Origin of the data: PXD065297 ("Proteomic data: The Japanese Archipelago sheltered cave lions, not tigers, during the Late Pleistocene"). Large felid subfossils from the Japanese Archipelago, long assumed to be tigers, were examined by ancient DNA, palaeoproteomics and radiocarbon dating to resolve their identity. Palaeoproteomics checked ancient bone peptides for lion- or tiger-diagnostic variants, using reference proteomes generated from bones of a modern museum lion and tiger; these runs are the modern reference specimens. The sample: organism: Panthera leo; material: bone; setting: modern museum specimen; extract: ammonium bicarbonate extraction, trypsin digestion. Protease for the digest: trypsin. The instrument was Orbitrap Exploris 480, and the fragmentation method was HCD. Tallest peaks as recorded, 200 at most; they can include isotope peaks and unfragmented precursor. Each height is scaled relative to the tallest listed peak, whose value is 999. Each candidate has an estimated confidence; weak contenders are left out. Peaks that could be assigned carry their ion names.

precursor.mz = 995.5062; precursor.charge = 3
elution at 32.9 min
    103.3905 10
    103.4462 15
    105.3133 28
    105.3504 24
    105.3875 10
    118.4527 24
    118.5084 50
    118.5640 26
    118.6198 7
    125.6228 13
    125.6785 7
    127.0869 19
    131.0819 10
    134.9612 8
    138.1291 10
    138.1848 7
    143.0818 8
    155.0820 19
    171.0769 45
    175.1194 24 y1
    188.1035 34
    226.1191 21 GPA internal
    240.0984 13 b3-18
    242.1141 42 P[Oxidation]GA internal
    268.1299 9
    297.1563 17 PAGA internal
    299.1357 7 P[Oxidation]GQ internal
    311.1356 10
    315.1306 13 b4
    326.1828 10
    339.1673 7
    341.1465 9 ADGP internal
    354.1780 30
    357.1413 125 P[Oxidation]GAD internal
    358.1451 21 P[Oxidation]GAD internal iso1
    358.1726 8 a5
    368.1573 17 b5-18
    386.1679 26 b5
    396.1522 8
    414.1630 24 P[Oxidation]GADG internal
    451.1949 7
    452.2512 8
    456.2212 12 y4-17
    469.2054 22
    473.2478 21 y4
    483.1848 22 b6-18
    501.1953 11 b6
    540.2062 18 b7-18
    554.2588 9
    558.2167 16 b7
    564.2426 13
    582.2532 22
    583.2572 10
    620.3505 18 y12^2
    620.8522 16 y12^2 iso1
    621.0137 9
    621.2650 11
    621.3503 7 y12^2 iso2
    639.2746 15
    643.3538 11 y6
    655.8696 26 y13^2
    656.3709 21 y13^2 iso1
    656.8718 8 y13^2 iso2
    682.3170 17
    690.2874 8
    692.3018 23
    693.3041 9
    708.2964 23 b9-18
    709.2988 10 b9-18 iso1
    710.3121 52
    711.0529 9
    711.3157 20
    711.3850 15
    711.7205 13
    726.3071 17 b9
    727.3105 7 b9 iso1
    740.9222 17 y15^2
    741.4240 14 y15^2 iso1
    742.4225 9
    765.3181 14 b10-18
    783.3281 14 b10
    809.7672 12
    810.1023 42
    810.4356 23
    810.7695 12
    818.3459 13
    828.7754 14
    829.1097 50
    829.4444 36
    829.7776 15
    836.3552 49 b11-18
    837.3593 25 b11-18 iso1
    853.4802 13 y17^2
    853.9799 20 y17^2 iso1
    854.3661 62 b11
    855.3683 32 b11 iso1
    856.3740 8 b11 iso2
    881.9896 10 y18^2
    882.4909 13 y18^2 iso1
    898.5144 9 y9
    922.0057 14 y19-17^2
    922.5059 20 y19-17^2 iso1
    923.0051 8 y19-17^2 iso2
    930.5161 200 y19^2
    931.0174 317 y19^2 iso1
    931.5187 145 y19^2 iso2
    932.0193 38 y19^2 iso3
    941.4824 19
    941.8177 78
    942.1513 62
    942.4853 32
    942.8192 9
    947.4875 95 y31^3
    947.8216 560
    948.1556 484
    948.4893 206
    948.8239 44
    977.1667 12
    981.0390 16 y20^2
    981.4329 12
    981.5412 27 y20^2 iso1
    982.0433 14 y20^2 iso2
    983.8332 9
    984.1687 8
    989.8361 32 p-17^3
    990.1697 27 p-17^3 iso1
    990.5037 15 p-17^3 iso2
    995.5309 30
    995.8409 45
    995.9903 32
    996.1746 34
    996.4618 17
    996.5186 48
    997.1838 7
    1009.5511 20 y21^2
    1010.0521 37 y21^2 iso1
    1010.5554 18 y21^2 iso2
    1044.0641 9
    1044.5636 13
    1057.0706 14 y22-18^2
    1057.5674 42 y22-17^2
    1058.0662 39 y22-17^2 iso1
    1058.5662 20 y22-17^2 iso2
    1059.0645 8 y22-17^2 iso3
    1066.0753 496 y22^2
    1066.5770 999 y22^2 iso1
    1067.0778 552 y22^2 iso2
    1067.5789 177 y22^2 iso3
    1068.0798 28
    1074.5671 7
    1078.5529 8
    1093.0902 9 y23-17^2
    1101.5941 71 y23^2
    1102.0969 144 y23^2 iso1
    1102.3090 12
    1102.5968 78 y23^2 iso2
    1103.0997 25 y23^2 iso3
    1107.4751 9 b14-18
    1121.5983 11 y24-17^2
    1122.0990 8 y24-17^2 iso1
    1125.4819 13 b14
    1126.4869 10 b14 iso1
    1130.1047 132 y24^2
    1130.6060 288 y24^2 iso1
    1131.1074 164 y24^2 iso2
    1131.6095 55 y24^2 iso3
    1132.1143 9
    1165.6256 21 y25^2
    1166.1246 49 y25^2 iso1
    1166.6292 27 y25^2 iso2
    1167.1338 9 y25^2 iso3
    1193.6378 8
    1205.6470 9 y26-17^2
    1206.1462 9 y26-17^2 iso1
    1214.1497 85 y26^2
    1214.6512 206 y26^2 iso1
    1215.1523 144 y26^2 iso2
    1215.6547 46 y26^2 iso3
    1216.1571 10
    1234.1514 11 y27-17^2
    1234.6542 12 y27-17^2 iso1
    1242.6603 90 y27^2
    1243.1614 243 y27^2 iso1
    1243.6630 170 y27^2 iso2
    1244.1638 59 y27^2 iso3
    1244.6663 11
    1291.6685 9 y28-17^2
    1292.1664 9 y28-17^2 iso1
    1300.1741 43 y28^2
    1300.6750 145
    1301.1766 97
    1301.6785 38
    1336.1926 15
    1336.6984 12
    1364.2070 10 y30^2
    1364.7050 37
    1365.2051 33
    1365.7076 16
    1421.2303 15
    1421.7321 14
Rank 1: GSP[Oxidation]GADGPAGAP[Oxidation]GTPGPQGIAGQRGVVGLP[Oxidation]GQR
Confidence in the match: 70%
Measured neutral mass: 2983.497 Da